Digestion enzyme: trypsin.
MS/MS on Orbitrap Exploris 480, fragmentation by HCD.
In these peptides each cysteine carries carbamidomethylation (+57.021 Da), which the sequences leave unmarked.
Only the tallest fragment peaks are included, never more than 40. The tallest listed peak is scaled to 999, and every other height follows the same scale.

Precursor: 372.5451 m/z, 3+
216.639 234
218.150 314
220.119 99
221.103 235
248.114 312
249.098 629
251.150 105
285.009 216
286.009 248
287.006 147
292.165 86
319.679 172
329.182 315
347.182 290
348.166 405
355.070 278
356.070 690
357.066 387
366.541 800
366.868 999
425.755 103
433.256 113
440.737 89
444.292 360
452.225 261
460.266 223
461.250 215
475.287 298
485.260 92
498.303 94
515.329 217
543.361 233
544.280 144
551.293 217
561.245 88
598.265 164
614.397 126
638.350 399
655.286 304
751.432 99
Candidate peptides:
1. QHVIYKEAK [0.99]
Mods: none
Calculated mass: 1114.6135 Da
Intensity explained: 55%
Bonds covered: 6 of 8
Observed mass: 1114.613 Da
Order not fixed by the main ion series: Q1-H2, K6-E7
Annotation:
218.15  y2
248.11  b2-H2O
249.10  b2-NH3
251.15  y6+++
292.17  YK internal
319.68  y5++
329.18  y3-H2O
347.18  b3-H2O
348.17  b3-NH3
366.54  prec-H2O+++
366.87  prec-NH3+++
425.76  y7++
440.74  b7-H2O++
460.27  b4-H2O
461.25  b4-NH3
475.29  y4
485.26  b8++
638.35  y5
751.43  y6